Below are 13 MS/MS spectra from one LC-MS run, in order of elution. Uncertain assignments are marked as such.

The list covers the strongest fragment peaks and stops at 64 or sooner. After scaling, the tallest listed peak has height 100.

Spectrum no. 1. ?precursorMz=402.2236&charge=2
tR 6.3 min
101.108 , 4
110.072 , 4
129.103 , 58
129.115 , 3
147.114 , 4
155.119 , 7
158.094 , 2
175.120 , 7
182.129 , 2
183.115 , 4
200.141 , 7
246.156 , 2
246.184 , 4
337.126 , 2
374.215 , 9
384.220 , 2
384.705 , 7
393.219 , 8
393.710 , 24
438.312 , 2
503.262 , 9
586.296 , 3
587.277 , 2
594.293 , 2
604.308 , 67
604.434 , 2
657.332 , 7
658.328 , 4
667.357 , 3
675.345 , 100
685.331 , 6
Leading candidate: KATEQAR [99%]
Fragment annotation: a1 101.108, imm(R) 129.115, y1-NH3 158.094, y1 175.120, b2-H2O 182.129, b2-NH3 183.115, b2 200.141, y2 246.156, y3 374.215, precursor-H2O 2+ 393.219, precursor-NH3 2+ 393.710, y4 503.262, y5-H2O 586.296, y5-NH3 587.277, y5 604.308, y6-H2O 657.332, y6 675.345

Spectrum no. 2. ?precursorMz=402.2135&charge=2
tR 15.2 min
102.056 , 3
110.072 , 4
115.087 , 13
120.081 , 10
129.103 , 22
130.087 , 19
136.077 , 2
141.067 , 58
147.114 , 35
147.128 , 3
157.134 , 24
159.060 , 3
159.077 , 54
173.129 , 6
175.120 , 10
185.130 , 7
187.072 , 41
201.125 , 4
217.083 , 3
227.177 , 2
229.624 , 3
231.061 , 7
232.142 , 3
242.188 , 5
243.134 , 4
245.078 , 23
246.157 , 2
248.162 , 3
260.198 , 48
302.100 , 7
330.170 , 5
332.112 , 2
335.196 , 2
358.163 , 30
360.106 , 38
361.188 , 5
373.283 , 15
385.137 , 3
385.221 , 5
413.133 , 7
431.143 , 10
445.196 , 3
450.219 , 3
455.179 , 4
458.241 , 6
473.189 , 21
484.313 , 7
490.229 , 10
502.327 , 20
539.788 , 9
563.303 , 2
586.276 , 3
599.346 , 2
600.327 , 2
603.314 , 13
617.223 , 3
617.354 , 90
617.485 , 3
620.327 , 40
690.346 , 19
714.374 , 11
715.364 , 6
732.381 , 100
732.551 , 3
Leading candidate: ADDEILK [99%]
Fragment annotation: imm(E) 102.056, y1-H2O 129.103, y1-NH3 130.087, y1 147.114, a2 159.077, b2 187.072, internal DE-CO 217.083, internal IL 227.177, internal DD 231.061, y2-H2O 242.188, internal EI 243.134, internal DE 245.078, y2 260.198, b3 302.100, internal DEI 358.163, internal DDE 360.106, y3 373.283, b4-H2O 413.133, b4 431.143, internal DDEI 473.189, y4-H2O 484.313, y4 502.327, y5-H2O 599.346, y5-NH3 600.327, y5 617.354, y6-H2O 714.374, y6 732.381

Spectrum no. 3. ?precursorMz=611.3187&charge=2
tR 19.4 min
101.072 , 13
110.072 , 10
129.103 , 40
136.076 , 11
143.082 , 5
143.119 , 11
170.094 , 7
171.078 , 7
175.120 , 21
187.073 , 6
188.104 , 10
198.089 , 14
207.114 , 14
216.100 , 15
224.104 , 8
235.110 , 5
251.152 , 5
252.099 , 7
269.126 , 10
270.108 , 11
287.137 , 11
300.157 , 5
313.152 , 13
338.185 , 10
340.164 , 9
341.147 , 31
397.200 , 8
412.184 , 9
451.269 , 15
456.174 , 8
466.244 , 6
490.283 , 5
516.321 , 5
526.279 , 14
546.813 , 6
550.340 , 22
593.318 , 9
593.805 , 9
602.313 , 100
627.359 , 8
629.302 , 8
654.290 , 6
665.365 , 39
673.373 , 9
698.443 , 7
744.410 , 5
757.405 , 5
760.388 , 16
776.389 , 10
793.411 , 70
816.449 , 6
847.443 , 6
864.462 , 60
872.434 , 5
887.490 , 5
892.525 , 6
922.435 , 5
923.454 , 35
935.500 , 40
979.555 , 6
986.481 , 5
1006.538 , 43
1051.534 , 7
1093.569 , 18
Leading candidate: QSAAAQDVLYR [99%]
Fragment annotation: a1 101.072, imm(Y) 136.076, internal AA 143.082, y1 175.120, a2 188.104, b2-H2O 198.089, b2 216.100, b3-H2O 269.126, b3-NH3 270.108, b3 287.137, y2 338.185, b4-H2O 340.164, b4-NH3 341.147, b5-NH3 412.184, y3 451.269, y4 550.340, precursor-H2O 2+ 602.313, b7-H2O 654.290, y5 665.365, y7-NH3 847.443, y7 864.462, y8 935.500, y9 1006.538, y10 1093.569

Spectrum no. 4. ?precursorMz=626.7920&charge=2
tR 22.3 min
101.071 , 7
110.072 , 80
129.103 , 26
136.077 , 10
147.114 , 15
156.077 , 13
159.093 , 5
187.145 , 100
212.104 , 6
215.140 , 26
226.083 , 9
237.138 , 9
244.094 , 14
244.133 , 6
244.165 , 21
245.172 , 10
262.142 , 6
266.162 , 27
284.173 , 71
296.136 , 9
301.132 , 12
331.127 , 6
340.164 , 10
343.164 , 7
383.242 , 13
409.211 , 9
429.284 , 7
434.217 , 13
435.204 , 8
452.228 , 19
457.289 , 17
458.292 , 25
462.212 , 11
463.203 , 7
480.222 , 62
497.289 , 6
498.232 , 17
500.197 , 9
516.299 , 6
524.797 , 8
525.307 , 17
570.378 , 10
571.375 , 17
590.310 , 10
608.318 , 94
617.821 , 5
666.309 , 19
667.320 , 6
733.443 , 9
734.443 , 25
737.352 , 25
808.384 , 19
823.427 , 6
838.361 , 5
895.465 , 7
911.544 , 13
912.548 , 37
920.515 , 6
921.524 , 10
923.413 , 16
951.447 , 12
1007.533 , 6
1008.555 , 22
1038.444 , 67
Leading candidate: TLDDAAGEAFDK [99%]
Fragment annotation: y1-H2O 129.103, y1 147.114, a2 187.145, b2 215.140, y2-H2O 244.133, y2 262.142, y3 409.211, y9 2+ 462.212, y6 666.309, y7 737.352, y8 808.384, y9 923.413, y10 1038.444
Probably mixed in: ENSWYLPGRK, 2+, precursor 625.32. Ions: b2 244.094, b3 331.127, y4 457.289, y5 570.378, y6 733.443

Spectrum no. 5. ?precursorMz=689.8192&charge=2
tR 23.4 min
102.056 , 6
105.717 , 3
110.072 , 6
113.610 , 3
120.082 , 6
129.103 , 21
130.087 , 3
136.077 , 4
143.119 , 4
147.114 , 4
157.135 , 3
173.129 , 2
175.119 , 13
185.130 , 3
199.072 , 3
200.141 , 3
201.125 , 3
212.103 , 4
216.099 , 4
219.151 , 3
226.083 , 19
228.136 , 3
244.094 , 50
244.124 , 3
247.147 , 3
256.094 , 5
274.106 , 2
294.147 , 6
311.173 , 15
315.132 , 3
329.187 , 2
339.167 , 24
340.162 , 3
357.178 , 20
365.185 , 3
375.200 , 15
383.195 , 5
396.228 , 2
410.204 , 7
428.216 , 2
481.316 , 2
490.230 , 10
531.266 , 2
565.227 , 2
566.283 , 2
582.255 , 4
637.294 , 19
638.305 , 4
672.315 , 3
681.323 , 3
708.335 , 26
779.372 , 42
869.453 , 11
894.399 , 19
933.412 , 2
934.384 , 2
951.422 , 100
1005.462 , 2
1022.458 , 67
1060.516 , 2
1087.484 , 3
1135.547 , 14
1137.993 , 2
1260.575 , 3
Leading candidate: ENLAGDAAFDAER [99%]
Fragment annotation: a1 102.056, imm(F) 120.082, internal LA-CO 157.135, y1 175.119, internal LA 185.130, internal NL-CO 200.141, a2 216.099, b2-H2O 226.083, internal NL 228.136, b2 244.094, internal AGDA 315.132, a3 329.187, b3-H2O 339.167, b3 357.178, y3 375.200, b4-H2O 410.204, b4 428.216, y4 490.230, b6-H2O 582.255, y5 637.294, y6 708.335, y7 779.372, y8 894.399, y9-H2O 933.412, y9 951.422, y10 1022.458, y11 1135.547

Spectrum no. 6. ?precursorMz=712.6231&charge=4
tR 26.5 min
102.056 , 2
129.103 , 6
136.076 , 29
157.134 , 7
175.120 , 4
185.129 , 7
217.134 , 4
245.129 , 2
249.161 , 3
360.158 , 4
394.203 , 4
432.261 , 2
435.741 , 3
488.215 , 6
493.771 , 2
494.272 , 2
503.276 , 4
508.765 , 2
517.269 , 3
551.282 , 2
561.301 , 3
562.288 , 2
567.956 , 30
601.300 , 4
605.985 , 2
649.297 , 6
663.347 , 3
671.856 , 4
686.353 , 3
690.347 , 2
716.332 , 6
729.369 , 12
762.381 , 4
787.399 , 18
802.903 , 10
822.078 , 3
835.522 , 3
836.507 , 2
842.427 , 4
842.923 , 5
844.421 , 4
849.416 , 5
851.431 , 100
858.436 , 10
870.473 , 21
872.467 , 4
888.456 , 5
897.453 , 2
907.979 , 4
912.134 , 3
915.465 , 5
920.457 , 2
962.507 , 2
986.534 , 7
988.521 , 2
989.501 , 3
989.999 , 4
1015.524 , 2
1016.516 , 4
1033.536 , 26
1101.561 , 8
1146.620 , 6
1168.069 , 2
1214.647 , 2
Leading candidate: AM(ox)VSRLSATIRGMDLAAATGPAM(ox)PLDAK [45%]; else AMVSRLSATIRGM(ox)DLAAATGPAM(ox)PLDAK [45%]
Fragment annotation, taking the likeliest candidate: y1-H2O 129.103, y10 2+ 508.765, y18 3+ 601.300, y14-NH3 2+ 663.347, y14 2+ 671.856, y6 690.347, y15 2+ 729.369, y8 858.436, y9-H2O 897.453, b18-NH3 2+ 907.979, y9 915.465, y10 1016.516

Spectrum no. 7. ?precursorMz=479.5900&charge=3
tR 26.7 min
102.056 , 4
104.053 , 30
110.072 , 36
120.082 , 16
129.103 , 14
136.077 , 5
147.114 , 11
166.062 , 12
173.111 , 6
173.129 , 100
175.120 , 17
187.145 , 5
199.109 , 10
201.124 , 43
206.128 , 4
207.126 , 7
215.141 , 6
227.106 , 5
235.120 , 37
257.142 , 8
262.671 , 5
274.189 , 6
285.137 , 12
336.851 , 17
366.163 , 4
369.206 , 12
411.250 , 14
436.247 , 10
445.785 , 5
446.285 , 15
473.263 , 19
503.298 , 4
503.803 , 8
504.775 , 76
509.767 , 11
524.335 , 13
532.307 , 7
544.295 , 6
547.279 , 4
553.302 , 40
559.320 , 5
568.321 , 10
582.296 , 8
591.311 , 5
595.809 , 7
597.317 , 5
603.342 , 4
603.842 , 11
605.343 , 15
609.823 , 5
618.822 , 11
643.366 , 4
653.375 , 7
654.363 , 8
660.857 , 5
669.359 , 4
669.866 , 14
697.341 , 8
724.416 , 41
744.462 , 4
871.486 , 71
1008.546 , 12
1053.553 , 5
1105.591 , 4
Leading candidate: SLMPHFAEIHVR [99%]
Fragment annotation: imm(E) 102.056, imm(M) 104.053, imm(H) 110.072, imm(F) 120.082, a2 173.129, y1 175.120, b2 201.124, y3 2+ 206.128, internal PH-CO 207.126, internal PH 235.120, internal HF-CO 257.142, y4 2+ 262.671, y2 274.189, internal HF 285.137, internal MPH 366.163, y9 3+ 369.206, y3 411.250, y7 2+ 436.247, y8 2+ 504.775, y4 524.335, y9-H2O 2+ 544.295, y9 2+ 553.302, b10 2+ 582.296, y10-H2O 2+ 609.823, y10 2+ 618.822, y5 653.375, y6 724.416, y7 871.486, y8 1008.546, y9 1105.591

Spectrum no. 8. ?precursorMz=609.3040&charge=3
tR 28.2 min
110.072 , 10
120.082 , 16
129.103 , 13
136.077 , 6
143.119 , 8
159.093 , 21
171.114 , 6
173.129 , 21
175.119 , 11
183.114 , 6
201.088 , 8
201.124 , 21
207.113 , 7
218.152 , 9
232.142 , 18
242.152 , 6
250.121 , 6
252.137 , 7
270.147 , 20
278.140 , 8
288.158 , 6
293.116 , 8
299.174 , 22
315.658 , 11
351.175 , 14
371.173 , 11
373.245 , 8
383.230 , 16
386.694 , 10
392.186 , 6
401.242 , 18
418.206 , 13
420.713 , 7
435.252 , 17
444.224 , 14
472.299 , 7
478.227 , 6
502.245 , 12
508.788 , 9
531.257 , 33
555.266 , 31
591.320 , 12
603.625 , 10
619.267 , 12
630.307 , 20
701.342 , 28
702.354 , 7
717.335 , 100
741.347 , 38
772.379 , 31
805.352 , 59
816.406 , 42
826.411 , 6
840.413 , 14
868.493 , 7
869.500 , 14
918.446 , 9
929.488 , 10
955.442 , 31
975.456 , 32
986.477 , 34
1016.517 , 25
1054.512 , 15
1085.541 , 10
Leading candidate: RDVMQAAVDVWHNER [99%]
Fragment annotation: imm(H) 110.072, imm(W) 159.093, y1 175.119, internal AAV 242.152, y4 2+ 278.140, b5 2+ 315.658, b6 2+ 351.175, y5 2+ 371.173, b7 2+ 386.694, y3 418.206, y6 2+ 420.713, y7 2+ 478.227, b4 502.245, y4 555.266, precursor-NH3 3+ 603.625, b5 630.307, b6 701.342, y5 741.347, b7 772.379, y6 840.413, y7 955.442, b9 986.477, y8 1054.512, b10 1085.541
Probably mixed in: VTSLVWSPDGR, 2+, precursor 608.82. Ions: b2 201.124, y2 232.142, b3 288.158, b4 401.242, y4 444.224, y5 531.257, y6 717.335, y7 816.406, y8 929.488, y9 1016.517

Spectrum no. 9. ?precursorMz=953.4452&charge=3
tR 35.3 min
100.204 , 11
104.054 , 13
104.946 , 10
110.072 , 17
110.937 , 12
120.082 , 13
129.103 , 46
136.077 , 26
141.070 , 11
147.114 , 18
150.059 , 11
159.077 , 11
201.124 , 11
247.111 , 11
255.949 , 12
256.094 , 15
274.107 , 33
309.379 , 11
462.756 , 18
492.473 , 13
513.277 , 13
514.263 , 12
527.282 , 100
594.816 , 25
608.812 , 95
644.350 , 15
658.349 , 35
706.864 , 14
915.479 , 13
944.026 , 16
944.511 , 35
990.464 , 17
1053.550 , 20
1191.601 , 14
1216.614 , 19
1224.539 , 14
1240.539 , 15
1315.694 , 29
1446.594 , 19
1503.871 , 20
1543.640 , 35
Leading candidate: LREHLGFAEYVPPPSPEVMEEEDGM [90%]
Fragment annotation: imm(M) 104.054, imm(H) 110.072, imm(F) 120.082, imm(Y) 136.077, y1 150.059, b8 2+ 462.756, b9 2+ 527.282, b10 2+ 608.812, b11 2+ 658.349, b12 2+ 706.864, b9 1053.550, b10 1216.614, b11 1315.694, y13 1446.594, y14 1543.640

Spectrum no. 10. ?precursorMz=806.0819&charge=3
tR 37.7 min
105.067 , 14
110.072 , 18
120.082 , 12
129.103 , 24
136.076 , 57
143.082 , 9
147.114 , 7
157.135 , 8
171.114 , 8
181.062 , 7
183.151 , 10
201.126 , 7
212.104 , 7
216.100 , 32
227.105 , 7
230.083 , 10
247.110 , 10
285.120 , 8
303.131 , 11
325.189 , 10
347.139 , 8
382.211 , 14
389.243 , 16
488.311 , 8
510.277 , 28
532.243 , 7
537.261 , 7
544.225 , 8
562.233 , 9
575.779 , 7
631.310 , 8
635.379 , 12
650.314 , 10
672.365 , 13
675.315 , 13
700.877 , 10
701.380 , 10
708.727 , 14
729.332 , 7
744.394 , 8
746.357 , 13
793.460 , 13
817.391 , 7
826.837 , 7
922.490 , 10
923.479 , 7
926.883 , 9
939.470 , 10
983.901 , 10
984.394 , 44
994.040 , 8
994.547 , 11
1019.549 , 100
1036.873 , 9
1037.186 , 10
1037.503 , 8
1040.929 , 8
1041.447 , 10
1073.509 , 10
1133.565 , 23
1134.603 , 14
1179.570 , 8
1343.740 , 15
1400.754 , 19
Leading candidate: SQSMGAIAAAQGPLNPESAFVLEK [99%]
Fragment annotation: imm(F) 120.082, y1-H2O 129.103, internal AA 143.082, y1 147.114, internal NP 212.104, b2 216.100, internal PE 227.105, b3-H2O 285.120, b3 303.131, internal PLN 325.189, internal QSM 347.139, internal GPLN 382.211, y3 389.243, y4 488.311, y9 2+ 510.277, internal PESAF 532.243, b6-H2O 544.225, b6 562.233, internal PESAFV 631.310, y5 635.379, y12 2+ 672.365, b7 675.315, y13 2+ 700.877, y13 2+ 13C 701.380, b8-NH3 729.332, b8 746.357, y7 793.460, b9 817.391, y8 922.490, y9 1019.549, b12 1073.509, y12 1343.740, y13 1400.754

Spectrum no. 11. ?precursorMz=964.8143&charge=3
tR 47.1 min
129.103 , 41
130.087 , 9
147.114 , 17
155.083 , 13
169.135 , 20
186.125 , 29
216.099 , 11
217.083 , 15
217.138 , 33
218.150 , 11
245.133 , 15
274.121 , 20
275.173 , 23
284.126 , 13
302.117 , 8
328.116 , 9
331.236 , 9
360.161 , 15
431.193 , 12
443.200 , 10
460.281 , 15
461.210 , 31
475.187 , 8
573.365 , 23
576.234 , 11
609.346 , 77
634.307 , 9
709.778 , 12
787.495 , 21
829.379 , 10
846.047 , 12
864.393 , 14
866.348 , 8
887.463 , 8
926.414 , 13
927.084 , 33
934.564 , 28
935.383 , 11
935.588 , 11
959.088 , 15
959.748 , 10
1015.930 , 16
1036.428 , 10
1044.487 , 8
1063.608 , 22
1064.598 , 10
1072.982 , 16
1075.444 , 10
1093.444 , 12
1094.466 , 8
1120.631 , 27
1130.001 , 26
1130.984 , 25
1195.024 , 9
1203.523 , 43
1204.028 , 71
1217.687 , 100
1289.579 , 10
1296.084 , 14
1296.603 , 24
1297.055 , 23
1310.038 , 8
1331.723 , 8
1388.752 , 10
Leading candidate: LMDTPDDFTGPVNTGNPGEFTILELAK [99%]
Fragment annotation: y1-H2O 129.103, y1-NH3 130.087, y1 147.114, internal GP 155.083, internal NT 216.099, internal DT 217.083, a2 217.138, y2 218.150, b2 245.133, internal PGE 284.126, internal PDD 328.116, y3 331.236, b3 360.161, internal PGEF 431.193, b4-H2O 443.200, y4 460.281, b4 461.210, internal PDDF 475.187, y5 573.365, internal PDDFT 576.234, y11 2+ 609.346, y7 787.495, y8 934.564, b8 935.383, b9 1036.428, y9 1063.608, b10-H2O 1075.444, b10 1093.444, y10 1120.631, y11 1217.687, b12 1289.579, y12 1331.723, y13 1388.752

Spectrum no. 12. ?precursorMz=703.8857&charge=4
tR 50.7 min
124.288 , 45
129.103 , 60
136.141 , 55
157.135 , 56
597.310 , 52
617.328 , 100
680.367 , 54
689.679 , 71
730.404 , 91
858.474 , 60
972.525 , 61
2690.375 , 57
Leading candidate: KKATAGAGMVSDVAAVIGNVNQLAEELR [60%]
Fragment annotation: b2 2+ 129.103, y5 617.328, y7 858.474, y8 972.525

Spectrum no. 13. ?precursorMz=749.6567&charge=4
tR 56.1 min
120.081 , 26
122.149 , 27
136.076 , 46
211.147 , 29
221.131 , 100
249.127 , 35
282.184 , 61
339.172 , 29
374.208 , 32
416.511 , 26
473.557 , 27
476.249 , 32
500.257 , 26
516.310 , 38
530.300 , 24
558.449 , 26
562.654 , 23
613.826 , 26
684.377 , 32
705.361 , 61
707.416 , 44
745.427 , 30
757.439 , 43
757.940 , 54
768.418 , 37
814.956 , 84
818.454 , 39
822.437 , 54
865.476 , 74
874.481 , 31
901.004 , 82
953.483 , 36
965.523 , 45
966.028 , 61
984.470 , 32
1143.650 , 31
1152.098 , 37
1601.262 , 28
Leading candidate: TFPLAYPYLEATDTGIDRLIGLVAGNSK [90%]
Fragment annotation: imm(F) 120.081, imm(Y) 136.076, internal PL 211.147, a2 221.131, b2 249.127, internal PLA 282.184, internal PYL 374.208, y5 476.249, b5 530.300, internal PLAYPY 705.361, y8 745.427, y15 2+ 757.439, y15 2+ 13C 757.940, y22 3+ 768.418, y16 2+ 814.956, y17 2+ 865.476, y18 2+ 901.004, b8 953.483, y19 2+ 965.523, y19 2+ 13C 966.028

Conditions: Label-free proteomics of sulfate-reducing bacteria grown on different alcohols as electron donors, with lactate as a non-alcohol control, to identify the alcohol dehydrogenases and aldehyde oxidoreductases used. Desulfofundulus kuznetsovii TPOSR was grown on methanol, ethanol, propanediols, butanol, pentanol and heptanol, with and without cobalt and vitamin B12. Desulfofundulus australicum and Solidesulfovibrio carbinolicus were grown on methanol, ethanol and lactate, in biological triplicates. Protease used: trypsin. The instrument was Orbitrap Exploris 480, and the fragmentation method was HCD.